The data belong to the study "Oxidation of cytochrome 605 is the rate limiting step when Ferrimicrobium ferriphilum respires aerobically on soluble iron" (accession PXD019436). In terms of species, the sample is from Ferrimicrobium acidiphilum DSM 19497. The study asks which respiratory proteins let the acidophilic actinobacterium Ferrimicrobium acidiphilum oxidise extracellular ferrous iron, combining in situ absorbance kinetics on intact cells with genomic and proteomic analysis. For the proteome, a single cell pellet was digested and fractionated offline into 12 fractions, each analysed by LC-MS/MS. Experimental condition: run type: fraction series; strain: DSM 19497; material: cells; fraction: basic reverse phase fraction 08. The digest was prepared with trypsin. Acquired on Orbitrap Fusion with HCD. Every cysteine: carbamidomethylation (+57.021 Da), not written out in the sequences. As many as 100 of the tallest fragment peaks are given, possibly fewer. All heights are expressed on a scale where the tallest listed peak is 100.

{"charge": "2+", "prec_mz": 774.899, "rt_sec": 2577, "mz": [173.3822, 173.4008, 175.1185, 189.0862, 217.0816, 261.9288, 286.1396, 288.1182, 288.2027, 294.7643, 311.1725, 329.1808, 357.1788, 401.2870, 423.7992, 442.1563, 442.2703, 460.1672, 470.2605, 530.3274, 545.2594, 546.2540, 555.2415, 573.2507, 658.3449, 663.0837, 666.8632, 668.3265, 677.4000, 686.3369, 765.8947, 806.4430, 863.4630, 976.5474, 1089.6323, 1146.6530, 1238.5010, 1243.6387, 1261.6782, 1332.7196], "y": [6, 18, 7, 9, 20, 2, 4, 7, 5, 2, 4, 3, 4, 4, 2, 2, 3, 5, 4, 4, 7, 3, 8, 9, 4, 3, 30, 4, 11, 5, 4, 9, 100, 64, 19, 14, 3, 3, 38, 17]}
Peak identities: 175.12 = y1 | 189.09 = a2 | 217.08 = b2 | 286.14 = internal N[+0.9840]GL | 288.12 = b3 | 288.20 = y2 | 357.18 = internal AN[+0.9840]GL | 401.29 = y3 | 442.16 = b5-H2O | 460.17 = b5 | 530.33 = y4 | 545.26 = a6 | 555.24 = b6-H2O | 573.25 = b6 | 658.34 = y12-NH3 2+ | 666.86 = y12 2+ | 668.33 = b7-H2O | 677.40 = y5 | 686.34 = b7 | 765.89 = precursor-H2O 2+ | 806.44 = y6 | 863.46 = y7 | 976.55 = y8 | 1089.63 = y9 | 1146.65 = y10 | 1261.68 = y11 | 1332.72 = y12
Rank 1: SEAN[+0.9840]GLLGEFELIR (99%)
Modifications: deamidation on N4; Molecular formula: C68H109N17O24; Theoretical neutral mass: 1547.7831 Da; Matched intensity: 88%; Backbone bonds with an ion: 12 of 13; Protein's organism: Ferrimicrobium acidiphilum; Observed mass: 1547.783 Da; Order not shown by the fragments: S1-E2